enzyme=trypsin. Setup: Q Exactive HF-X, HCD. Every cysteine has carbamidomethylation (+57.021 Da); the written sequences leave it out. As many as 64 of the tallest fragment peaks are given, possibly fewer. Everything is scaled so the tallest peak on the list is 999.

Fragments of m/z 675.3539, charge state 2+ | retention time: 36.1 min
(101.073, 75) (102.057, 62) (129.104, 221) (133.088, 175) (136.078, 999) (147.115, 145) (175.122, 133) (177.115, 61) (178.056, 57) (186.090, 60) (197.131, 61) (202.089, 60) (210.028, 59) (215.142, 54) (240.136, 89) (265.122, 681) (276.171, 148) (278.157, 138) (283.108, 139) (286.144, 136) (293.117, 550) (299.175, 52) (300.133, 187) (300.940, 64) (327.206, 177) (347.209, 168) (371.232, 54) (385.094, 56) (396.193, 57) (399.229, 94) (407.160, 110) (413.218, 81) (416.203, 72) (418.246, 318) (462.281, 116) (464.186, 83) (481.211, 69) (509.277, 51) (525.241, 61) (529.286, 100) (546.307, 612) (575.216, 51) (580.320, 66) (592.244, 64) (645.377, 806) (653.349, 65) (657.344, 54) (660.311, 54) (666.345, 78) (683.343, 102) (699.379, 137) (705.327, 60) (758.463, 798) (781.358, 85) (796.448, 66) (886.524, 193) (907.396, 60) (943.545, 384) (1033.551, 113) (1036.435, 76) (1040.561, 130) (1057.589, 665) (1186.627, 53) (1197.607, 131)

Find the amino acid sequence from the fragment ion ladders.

The uncharged mass of the precursor at m/z 675.3539 (2+) is 1348.693 Da.

Here is the y series, read from the C-terminus and starting from water plus a proton (19.018):
y1 175.122: +156.104 = R
y2 276.171: +101.049 = T
y3 347.209: +71.038 = A
y4 418.246: +71.037 = A
y5 546.307: +128.061 = Q
y6 645.377: +99.070 = V
y7 758.463: +113.086 = L/I
y8 886.524: +128.061 = Q
y9 943.545: +57.021 = G
y10 1057.589: +114.044 = N
y11 1186.627: +129.038 = E
Intact peptide (MH+) less the final y ion: 163.07 = Y

b series read N-terminus first; origin at a proton (1.007):
b2 293.117: +292.110 = possibly E + Y
b3 407.160: +114.043 = N
b4 464.186: +57.026 = G
b5 592.244: +128.058 = Q
b6 705.327: +113.083 = L/I

It matches YENGQLVQAATR, which is 1348.674 Da by calculation. The steps do not tell L from I, so the letters chosen there are not shown by the ladders.

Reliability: very high, 99%
Identified fragments: 175.122: y1 | 276.171: y2 | 347.209: y3 | 418.246: y4 | 546.307: y5 | 645.377: y6 | 758.463: y7 | 886.524: y8 | 943.545: y9 | 1057.589: y10 | 1186.627: y11 | 293.117: b2 | 407.160: b3 | 464.186: b4 | 592.244: b5 | 705.327: b6 | 1040.561: y10-NH3 | 575.216: b5-NH3 | 265.122: a2 | 666.345: prec-H2O²⁺ | 186.090: int(GQ) | 299.175: int(GQL) | 300.133: int(NGQ) | 413.218: int(NGQL) | 101.073: immonium Q | 102.057: immonium E | 136.078: immonium Y